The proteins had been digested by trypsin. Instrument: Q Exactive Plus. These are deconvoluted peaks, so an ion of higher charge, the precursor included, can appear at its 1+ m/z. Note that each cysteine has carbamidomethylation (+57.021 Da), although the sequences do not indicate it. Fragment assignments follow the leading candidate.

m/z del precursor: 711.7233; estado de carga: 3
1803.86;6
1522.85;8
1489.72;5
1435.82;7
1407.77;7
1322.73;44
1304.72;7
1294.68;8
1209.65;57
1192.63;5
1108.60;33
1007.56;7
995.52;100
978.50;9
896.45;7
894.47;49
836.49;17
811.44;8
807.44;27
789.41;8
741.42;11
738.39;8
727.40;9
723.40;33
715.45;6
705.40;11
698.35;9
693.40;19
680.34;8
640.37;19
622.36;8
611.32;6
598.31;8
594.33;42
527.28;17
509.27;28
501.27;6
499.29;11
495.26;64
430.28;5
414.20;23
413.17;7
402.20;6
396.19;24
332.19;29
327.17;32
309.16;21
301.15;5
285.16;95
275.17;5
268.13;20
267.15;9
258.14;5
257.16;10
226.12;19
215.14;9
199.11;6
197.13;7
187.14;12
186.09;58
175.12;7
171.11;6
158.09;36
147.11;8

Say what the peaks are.
995.52 -> y9, 285.16 -> b3, 495.26 -> y4, 186.09 -> b2, 1209.65 -> y11, 894.47 -> y8, 1322.73 -> y12, 594.33 -> y5, 158.09 -> a2, 1108.60 -> y10, 327.17 -> internal PTQ, 332.19 -> y3, 807.44 -> y7, 414.20 -> internal PTQS, 309.16 -> internal PTQ-H2O, 268.13 -> b3-NH3, 693.40 -> y6, 640.37 -> internal PTQSIL, 527.28 -> internal PTQSI, 187.14 -> internal LT-CO, 257.16 -> a3, 698.35 -> b7, 215.14 -> internal LT, 267.15 -> b3-H2O, 978.50 -> y9-NH3, 680.34 -> b7-H2O, 1522.85 -> y14, 811.44 -> b8, 147.11 -> y1, 1007.56 -> b10-H2O, 1304.72 -> y12-H2O, 197.13 -> internal VP, 1435.82 -> y13, 199.11 -> internal PT, 171.11 -> internal AV, 611.32 -> b6, 402.20 -> internal TSNV, 258.14 -> y2-NH3, 1192.63 -> y11-NH3, 275.17 -> y2, 301.15 -> internal SNV

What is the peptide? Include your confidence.
NAVPTQSILTITSNVVYGQK
How sure: 99%